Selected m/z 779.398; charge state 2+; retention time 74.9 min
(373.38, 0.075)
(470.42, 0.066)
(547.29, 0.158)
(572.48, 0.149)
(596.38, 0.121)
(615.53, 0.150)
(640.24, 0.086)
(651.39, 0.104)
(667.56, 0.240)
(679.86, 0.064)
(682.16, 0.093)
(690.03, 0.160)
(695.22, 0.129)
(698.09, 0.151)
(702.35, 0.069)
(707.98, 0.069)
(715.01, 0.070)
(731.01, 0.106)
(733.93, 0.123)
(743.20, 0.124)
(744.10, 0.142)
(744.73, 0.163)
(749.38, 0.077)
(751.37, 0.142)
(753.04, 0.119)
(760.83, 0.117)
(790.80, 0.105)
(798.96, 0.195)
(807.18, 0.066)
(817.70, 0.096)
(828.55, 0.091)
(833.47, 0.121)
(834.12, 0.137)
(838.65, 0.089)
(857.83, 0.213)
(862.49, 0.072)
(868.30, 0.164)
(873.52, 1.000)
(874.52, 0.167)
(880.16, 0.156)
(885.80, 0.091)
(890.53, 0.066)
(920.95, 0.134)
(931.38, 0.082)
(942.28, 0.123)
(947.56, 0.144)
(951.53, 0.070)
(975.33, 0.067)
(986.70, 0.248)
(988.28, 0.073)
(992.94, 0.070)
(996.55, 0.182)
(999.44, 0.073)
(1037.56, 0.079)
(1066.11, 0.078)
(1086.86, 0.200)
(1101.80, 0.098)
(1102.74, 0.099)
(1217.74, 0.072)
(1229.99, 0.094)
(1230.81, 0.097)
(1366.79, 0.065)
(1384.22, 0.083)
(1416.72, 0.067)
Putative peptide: AADAGADIGNSLEVVR
Reliability: almost certain, 99%
Mods: none
Chemical formula: C64H108N20O25
Monoisotopic mass: 1556.7794 Da
Share of listed intensity explained: 30%
Backbone bonds with an ion: 8 of 15
Order not shown by the fragments: A2-A4, G5-A6, G9-N10, L12-E13, V14-R16
What each peak is:
(373.38, 0.075) = y3
(470.42, 0.066) = unknown
(547.29, 0.158) = unknown
(572.48, 0.149) = b7
(596.38, 0.121) = unknown
(615.53, 0.150) = y5
(640.24, 0.086) = unknown
(651.39, 0.104) = unknown
(667.56, 0.240) = b8-H2O
(679.86, 0.064) = unknown
(682.16, 0.093) = unknown
(690.03, 0.160) = unknown
(695.22, 0.129) = unknown
(698.09, 0.151) = unknown
(702.35, 0.069) = y6
(707.98, 0.069) = unknown
(715.01, 0.070) = unknown
(731.01, 0.106) = unknown
(733.93, 0.123) = unknown
(743.20, 0.124) = unknown
(744.10, 0.142) = y15^2
(744.73, 0.163) = unknown
(749.38, 0.077) = unknown
(751.37, 0.142) = unknown
(753.04, 0.119) = unknown
(760.83, 0.117) = unknown
(790.80, 0.105) = unknown
(798.96, 0.195) = unknown
(807.18, 0.066) = unknown
(817.70, 0.096) = unknown
(828.55, 0.091) = unknown
(833.47, 0.121) = unknown
(834.12, 0.137) = unknown
(838.65, 0.089) = unknown
(857.83, 0.213) = unknown
(862.49, 0.072) = unknown
(868.30, 0.164) = unknown
(873.52, 1.000) = y8
(874.52, 0.167) = y8 iso1
(880.16, 0.156) = unknown
(885.80, 0.091) = unknown
(890.53, 0.066) = unknown
(920.95, 0.134) = unknown
(931.38, 0.082) = unknown
(942.28, 0.123) = unknown
(947.56, 0.144) = unknown
(951.53, 0.070) = unknown
(975.33, 0.067) = unknown
(986.70, 0.248) = y9
(988.28, 0.073) = unknown
(992.94, 0.070) = unknown
(996.55, 0.182) = unknown
(999.44, 0.073) = unknown
(1037.56, 0.079) = unknown
(1066.11, 0.078) = unknown
(1086.86, 0.200) = unknown
(1101.80, 0.098) = y10
(1102.74, 0.099) = unknown
(1217.74, 0.072) = unknown
(1229.99, 0.094) = y12
(1230.81, 0.097) = unknown
(1366.79, 0.065) = b15-NH3
(1384.22, 0.083) = unknown
(1416.72, 0.067) = unknown

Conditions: Material from Haloferax volcanii was analysed. Recorded for this sample: material: cytoplasmic extract, nickel affinity eluate; extract: His6-tag co-affinity isolation, tryptic digest. The proteins had been digested by trypsin. Mass spectrometer LTQ Orbitrap Velos, fragmentation CID. Fragment m/z values are accurate only to about 0.5.